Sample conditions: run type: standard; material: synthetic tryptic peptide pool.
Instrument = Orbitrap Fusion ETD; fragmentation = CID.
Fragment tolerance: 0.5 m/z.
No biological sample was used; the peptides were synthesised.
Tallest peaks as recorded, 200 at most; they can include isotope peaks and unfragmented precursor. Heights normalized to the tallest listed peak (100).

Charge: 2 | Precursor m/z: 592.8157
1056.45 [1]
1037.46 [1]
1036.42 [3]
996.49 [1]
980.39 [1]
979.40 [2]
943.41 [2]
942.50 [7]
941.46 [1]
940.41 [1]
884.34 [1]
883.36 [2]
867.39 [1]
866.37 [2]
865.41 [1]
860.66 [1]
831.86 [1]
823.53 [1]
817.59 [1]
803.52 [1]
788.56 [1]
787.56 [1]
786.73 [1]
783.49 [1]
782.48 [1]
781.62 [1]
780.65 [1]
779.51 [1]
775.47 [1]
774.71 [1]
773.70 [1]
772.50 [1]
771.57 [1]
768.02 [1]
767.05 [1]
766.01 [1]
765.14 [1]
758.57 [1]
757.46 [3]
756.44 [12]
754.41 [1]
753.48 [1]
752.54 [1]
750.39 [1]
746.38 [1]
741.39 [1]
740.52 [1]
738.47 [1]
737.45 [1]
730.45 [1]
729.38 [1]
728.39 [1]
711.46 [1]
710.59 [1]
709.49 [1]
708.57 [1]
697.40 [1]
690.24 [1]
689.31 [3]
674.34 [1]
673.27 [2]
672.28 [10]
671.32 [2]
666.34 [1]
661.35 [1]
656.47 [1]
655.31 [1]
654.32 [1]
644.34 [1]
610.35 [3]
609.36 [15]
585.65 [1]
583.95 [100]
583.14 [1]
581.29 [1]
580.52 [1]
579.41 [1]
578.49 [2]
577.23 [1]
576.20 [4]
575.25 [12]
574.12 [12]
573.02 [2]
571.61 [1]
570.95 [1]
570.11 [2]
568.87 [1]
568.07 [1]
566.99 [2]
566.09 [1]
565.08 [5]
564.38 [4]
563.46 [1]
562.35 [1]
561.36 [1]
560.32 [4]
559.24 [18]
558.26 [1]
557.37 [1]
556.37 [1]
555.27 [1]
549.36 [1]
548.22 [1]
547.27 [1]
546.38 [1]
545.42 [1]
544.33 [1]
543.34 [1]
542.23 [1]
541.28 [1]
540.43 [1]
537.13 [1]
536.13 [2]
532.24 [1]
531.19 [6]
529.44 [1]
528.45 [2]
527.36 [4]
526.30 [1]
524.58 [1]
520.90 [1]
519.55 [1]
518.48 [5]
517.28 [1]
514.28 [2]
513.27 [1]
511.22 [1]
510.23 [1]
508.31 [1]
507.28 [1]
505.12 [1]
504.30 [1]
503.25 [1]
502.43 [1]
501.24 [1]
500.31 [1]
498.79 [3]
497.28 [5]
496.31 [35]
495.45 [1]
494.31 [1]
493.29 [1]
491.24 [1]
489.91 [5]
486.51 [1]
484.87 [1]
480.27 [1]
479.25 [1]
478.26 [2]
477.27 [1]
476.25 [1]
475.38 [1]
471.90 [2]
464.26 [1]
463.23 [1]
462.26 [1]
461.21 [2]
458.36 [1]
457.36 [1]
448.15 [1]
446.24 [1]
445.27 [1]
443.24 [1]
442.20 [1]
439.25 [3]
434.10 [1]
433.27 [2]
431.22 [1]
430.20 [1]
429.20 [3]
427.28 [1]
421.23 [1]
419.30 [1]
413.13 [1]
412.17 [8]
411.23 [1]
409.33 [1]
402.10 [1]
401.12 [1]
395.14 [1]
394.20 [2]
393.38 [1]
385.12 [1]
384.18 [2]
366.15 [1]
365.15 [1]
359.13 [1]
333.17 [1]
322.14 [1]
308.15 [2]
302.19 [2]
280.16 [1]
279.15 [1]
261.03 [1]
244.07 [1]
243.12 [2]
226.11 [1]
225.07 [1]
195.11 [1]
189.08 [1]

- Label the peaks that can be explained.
  y4 439.25
y5 +G 496.31
y6 +L 609.36
y7 +F 756.44
y8 +W 942.50
y8++ 471.90
b2 +QN 243.12
b3 +W 429.20
b4 +F 576.20
b5 +L 689.31
b8++ +GHL 498.79
b3-NH3 412.17
b4-NH3 559.24
b5-NH3 672.28
b7-NH3 866.37
b9-NH3 1036.42
parent-H2O++ 583.95
b3-NH3 M+1 413.13
b3 M+1 430.20
y5 M+1 497.28
b4-NH3 M+1 560.32
b4 M+1 577.23
y6 M+1 610.35
b5-NH3 M+1 673.27
b5 M+1 690.24
y7 M+1 757.46
b7-NH3 M+1 867.39
y8 M+1 943.41
b9-NH3 M+1 1037.46

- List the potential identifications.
  QNWFLGHLGL, 99%

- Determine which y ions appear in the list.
  y4, y5, y6, y7 and y8.

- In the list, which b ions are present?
  b2, b3, b4, b5 and b8.

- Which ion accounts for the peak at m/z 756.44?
  m/z 756.44 is y7: the last 7 residues (FLGHLGL), charge 1+.